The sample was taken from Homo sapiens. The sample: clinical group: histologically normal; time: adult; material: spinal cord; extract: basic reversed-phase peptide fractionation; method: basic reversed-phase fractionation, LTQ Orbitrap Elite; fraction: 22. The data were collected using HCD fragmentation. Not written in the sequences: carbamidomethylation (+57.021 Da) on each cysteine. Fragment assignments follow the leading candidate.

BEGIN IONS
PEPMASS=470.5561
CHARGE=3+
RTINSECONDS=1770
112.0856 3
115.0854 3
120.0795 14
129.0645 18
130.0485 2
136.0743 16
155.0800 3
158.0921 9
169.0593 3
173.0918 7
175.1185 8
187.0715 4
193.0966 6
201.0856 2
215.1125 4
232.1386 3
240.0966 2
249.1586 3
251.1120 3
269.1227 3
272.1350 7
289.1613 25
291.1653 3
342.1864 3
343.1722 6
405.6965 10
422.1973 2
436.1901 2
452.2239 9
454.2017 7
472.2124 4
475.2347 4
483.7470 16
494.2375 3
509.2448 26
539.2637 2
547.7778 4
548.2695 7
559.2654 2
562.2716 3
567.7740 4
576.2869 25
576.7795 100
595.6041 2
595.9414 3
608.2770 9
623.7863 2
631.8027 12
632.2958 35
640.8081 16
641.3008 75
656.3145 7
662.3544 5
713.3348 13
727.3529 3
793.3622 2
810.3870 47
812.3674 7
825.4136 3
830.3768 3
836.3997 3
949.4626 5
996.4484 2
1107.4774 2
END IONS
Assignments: {"175.1185": "y(1) +R", "232.1386": "y(2) +G", "289.1613": "y(3) +G", "452.2239": "y(4) +Y", "509.2448": "y(5) +G", "656.3145": "y(6) +F", "713.3348": "y(7) +G", "810.3870": "y(8) +P", "405.6965": "y(8)++", "483.7470": "y(9)++ +R", "548.2695": "y(10)++ +Q(+0.98)", "576.7795": "y(11)++ +G", "641.3008": "y(12)++ +E", "129.0645": "b(2) +GA", "158.0921": "y(1)-NH3", "215.1125": "y(2)-NH3", "272.1350": "y(3)-NH3", "793.3622": "y(8)-NH3", "949.4626": "y(9)-NH3", "475.2347": "y(9)-NH3++", "632.2958": "y(12)-H2O++", "240.0966": "b(3)-H2O", "155.0800": "PG internal", "169.0593": "EG-H2O internal", "173.0918": "AE-CO internal", "187.0715": "EG internal", "201.0856": "AE internal", "343.1722": "GQ(+0.98)R internal", "472.2124": "EGQ(+0.98)R internal", "112.0856": "Imm-R-NH3", "120.0795": "Imm-F", "136.0743": "Imm-Y"}
Ranking:
1. GAEGQ(+0.98)RPGFGYGGR [very high]
Intensity explained: 76%
Backbone bonds with an ion: 12 of 13
Protein match: Myelin basic protein (MBP, P02686)
Organism: Homo sapiens